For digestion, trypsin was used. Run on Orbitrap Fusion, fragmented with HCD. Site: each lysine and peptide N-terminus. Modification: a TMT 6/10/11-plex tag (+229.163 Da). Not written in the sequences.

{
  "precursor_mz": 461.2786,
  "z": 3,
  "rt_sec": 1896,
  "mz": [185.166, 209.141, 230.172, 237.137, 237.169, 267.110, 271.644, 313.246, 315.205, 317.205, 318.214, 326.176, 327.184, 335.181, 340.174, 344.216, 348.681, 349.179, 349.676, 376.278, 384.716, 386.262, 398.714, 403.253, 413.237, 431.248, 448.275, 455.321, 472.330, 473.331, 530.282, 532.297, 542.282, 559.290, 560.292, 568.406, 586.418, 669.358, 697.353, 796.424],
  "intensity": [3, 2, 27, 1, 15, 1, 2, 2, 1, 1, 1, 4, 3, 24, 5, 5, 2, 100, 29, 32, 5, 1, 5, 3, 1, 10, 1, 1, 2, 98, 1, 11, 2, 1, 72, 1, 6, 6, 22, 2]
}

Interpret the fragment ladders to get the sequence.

Converting the precursor at m/z 461.2786 (3+) to neutral mass gives 1380.814 Da.

y ladder as read from the C-terminus, with water plus a proton (19.018) as the base:
y1 376.278: +357.260 = K(+229.16)
y2 473.331: +97.053 = P
y3 586.418: +113.087 = L/I
From the last y ion up to MH+: 795.40 = a gap (residues unknown)

b ladder as read from the N-terminus, with a proton (1.007) as the base:
b1 344.216: +343.209 = N with the terminal +229.16
b2 431.248: +87.032 = S
b3 560.292: +129.044 = E
b4 697.353: +137.061 = H
b5 796.424: +99.071 = V
Difference between MH+ less water and the last b ion: 567.39 = a gap (residues unknown)

The peptide in the match is NSEHVIPK, at 1380.813 Da by calculation. The ladders do not distinguish L from I.

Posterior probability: 99%
Fragment assignments: 376.278 is y1, 473.331 is y2, 237.169 is y2++, 586.418 is y3, 344.216 is b1, 431.248 is b2, 560.292 is b3, 697.353 is b4, 349.179 is b4++, 796.424 is b5, 398.714 is b5++, 455.321 is y2-H2O, 568.406 is y3-H2O, 413.237 is b2-H2O, 542.282 is b3-H2O, 340.174 is b4-H2O++, 403.253 is a2, 532.297 is a3, 669.358 is a4, 209.141 is int HV-CO, 237.137 is int HV, 267.110 is int EH, 230.172 is intact tag